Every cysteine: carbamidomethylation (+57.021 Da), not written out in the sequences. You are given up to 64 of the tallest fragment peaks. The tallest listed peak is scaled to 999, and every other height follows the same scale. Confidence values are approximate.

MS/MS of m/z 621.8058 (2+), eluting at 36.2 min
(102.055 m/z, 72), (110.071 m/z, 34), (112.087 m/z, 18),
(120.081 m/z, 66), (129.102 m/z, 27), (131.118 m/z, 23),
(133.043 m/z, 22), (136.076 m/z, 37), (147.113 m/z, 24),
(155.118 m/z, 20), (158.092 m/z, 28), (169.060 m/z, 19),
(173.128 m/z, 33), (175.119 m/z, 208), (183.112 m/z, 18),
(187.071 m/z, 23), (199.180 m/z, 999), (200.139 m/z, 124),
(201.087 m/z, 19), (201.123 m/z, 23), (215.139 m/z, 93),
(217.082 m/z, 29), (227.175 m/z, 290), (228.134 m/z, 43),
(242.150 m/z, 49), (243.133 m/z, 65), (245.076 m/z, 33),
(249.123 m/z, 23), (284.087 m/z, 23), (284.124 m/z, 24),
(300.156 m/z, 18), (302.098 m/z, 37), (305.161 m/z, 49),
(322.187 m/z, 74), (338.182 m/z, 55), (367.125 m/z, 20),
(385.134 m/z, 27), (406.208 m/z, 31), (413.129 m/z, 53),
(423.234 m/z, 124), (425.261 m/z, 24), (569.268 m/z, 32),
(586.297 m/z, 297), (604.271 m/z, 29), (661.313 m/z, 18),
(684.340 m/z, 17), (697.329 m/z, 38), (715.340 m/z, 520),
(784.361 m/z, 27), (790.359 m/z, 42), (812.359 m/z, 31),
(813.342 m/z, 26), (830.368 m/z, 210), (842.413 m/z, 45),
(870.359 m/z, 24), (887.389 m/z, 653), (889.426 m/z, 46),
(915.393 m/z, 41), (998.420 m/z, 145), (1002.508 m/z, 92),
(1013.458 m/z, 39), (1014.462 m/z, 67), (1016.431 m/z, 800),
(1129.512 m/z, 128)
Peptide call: LLEGN[+0.9840]EYTFR
Estimated confidence: 0.99
Lower-ranked matches: n/a
PTMs: deamidation on N5; Mass error: +3.4 ppm; Protein match: Titin (TTN, Q8WZ42); Residues: 23628-23637; Order not shown by the fragments: none
Explained peaks: immonium E = 102.06 | immonium R-NH3 = 112.09 | immonium F = 120.08 | immonium Y = 136.08 | y1-NH3 = 158.09 | int(EG-H2O) = 169.06 | y1 = 175.12 | int(EG) = 187.07 | a2 = 199.18 | int(LE-CO) = 215.14 | int(N[+0.9840]E-CO) = 217.08 | b2 = 227.18 | int(LE) = 243.13 | int(N[+0.9840]E) = 245.08 | int(TF) = 249.12 | int(EGN[+0.9840]-H2O) = 284.09 | int(LEG) = 300.16 | int(EGN[+0.9840]) = 302.10 | y2-NH3 = 305.16 | y2 = 322.19 | y3-NH3 = 406.21 | y3 = 423.23 | y4-NH3 = 569.27 | y4 = 586.30 | y5-H2O = 697.33 | y5 = 715.34 | y6-H2O = 812.36 | y6-NH3 = 813.34 | y6 = 830.37 | y7-NH3 = 870.36 | y7 = 887.39 | y8-H2O = 998.42 | y8 = 1016.43 | y9 = 1129.51

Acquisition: Taxonomy: Homo sapiens. Sample details: clinical group: histologically normal; time: adult; material: heart; extract: basic reversed-phase peptide fractionation; method: basic reversed-phase fractionation, LTQ Orbitrap Velos; fraction: 02. The peptides result from digestion with trypsin. These are HCD spectra.